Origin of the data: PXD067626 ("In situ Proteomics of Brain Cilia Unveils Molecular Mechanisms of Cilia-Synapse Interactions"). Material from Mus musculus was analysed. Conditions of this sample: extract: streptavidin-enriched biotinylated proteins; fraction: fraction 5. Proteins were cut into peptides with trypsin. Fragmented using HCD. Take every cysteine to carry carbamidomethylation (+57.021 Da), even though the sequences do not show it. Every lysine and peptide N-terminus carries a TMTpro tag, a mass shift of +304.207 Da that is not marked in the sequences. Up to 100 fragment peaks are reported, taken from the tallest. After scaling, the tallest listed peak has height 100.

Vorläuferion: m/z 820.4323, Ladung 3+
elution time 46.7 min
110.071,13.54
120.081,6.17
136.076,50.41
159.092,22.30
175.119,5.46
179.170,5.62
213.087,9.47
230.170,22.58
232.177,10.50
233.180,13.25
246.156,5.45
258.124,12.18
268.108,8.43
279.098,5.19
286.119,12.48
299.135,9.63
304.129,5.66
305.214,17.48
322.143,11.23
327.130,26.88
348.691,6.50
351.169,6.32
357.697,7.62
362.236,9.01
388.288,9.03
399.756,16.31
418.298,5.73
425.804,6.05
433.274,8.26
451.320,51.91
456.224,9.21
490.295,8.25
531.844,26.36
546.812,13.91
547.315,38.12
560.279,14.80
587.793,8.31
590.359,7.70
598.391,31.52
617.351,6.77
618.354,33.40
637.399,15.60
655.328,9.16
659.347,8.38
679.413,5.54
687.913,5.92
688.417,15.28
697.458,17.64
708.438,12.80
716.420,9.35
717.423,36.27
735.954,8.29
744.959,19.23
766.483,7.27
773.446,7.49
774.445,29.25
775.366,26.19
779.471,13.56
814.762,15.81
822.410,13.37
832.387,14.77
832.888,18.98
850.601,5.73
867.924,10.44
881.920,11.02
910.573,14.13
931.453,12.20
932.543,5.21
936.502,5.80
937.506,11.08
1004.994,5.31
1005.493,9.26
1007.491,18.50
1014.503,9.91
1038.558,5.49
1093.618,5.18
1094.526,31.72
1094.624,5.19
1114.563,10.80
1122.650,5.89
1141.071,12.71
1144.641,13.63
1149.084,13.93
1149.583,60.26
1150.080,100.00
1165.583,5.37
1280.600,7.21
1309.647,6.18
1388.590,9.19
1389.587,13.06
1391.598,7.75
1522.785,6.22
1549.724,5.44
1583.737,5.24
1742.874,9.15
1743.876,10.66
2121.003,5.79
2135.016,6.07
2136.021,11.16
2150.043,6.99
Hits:
* GANAVGYTNYPDNVVFK with a sodium ion in place of a proton (+21.982 Da); the site is not settled (fairly confident, 90%)
Neutral mass: 2458.275 Da
Fragment matches: Imm-F 120.08; Imm-Y 136.08; internal-GYT-H2O 304.13; whole tag 305.21; internal-GYT 322.14; b1 362.24; b2 433.27; y1 451.32; b3 547.32; a4 590.36; y2 598.39; b4 618.35; y3 697.46; b5 717.42; b6 774.45; p-NH3^3 814.76; y5 910.57; b7 937.51; y15-NH3^2 1005.49; b8 1038.56; y7 1144.64; y10 1522.79; b12 1549.72; y12 1742.87; y12+i 1743.88